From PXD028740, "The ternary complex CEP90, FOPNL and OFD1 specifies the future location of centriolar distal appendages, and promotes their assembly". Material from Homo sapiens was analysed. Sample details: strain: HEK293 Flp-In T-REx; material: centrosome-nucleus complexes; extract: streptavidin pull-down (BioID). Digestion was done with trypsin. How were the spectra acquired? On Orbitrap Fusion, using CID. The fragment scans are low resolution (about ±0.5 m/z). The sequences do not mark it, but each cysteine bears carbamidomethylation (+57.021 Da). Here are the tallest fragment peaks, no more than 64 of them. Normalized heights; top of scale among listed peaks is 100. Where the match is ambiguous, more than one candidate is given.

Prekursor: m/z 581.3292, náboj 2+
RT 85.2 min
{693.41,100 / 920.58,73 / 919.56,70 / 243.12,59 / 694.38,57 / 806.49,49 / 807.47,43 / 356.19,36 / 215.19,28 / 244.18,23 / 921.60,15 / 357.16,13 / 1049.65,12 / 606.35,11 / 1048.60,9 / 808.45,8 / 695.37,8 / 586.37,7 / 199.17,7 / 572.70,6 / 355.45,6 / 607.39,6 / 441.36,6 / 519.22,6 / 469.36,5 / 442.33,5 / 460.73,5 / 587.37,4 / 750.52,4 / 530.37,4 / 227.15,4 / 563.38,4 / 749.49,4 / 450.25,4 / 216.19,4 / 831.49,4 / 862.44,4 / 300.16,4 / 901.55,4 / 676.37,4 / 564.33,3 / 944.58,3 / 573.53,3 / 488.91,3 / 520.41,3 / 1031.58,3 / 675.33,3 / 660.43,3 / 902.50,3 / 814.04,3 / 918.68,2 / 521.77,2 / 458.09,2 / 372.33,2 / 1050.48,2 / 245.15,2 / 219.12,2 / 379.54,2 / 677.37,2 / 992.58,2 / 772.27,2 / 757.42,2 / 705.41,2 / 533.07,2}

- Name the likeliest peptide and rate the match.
    LELISSFQPK: almost certain

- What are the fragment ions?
  215.19 a2 | 227.15 y2-NH3 | 243.12 b2 | 244.18 y2 | 356.19 b3 | 372.33 y3 | 441.36 a4 | 469.36 b4 | 519.22 y4 | 606.35 y5 | 607.39 y5 isotope | 675.33 y6-H2O | 676.37 y6-NH3 | 693.41 y6 | 694.38 y6 isotope | 806.49 y7 | 919.56 y8 | 1031.58 y9-NH3 | 1048.60 y9